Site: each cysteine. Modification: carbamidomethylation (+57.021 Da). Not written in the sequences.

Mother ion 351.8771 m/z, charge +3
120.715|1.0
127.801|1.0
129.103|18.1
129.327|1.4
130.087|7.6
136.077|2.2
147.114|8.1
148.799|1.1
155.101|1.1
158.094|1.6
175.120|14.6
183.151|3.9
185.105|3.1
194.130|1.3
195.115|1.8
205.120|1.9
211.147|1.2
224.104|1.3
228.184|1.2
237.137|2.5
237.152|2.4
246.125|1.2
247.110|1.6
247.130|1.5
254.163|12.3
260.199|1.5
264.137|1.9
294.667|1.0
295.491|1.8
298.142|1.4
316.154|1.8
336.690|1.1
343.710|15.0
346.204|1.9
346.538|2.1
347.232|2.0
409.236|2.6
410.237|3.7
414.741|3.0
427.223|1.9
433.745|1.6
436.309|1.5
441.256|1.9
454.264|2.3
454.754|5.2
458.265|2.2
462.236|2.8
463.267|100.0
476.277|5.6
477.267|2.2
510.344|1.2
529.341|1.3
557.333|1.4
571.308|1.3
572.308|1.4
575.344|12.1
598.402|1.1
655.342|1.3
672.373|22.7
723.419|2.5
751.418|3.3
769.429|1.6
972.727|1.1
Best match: KPRPIGTER - 99%
Elemental formula: C45H80N16O13
Calculated monoisotopic mass: 1052.6091 Da
Protein's organism: Trichoplusia ni
Precursor neutral mass: 1052.609 Da
Interpreted peaks: 158.094 y1-NH3; 175.120 y1; 183.151 int PI-CO; 211.147 int PI; 254.163 int PR; 336.690 y6++; 346.204 prec-NH3+++; 346.538 prec-NH3+++ iso1; 414.741 y7++; 454.264 y8-H2O++; 454.754 y8-NH3++; 462.236 y4; 463.267 y8++; 655.342 y6-NH3; 672.373 y6

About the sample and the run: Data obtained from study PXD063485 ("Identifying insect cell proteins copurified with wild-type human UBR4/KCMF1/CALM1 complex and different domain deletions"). Species of origin: Trichoplusia ni. The sample: strain: High Five cells; material: purified recombinant human UBR4/KCMF1/CALM1 complex with copurified insect proteins; extract: HisTrap affinity and size-exclusion purification. The digestion used trypsin. Mass spectrometer: Orbitrap Exploris 480. Fragmentation method: HCD.